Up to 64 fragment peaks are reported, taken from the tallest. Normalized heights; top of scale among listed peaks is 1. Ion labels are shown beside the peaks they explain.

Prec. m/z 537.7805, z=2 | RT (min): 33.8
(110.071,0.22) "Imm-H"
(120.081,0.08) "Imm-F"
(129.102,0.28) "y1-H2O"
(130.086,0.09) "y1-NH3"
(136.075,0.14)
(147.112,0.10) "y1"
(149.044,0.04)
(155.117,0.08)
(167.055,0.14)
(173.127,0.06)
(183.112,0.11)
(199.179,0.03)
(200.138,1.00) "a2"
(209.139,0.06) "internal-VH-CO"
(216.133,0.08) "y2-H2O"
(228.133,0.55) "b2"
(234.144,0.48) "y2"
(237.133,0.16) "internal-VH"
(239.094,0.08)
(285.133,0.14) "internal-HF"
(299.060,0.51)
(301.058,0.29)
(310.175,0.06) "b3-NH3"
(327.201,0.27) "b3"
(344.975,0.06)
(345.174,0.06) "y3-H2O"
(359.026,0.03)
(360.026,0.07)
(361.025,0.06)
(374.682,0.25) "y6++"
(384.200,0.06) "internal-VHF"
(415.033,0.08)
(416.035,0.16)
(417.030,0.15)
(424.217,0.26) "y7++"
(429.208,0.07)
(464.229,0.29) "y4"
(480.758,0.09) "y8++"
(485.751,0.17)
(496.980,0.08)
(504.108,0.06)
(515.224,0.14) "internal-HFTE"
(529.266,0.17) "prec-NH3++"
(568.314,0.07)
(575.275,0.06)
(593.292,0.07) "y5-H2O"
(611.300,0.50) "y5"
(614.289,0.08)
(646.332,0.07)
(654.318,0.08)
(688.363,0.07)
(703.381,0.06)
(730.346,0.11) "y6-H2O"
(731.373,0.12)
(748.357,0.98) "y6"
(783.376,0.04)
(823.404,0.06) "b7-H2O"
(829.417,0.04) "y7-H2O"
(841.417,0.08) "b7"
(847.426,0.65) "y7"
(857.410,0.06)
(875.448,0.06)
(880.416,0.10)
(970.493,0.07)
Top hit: NLVHFTESK, 0.99
Observed mass: 1073.546 Da

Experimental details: Source organism: Homo sapiens. Fragmentation used: HCD.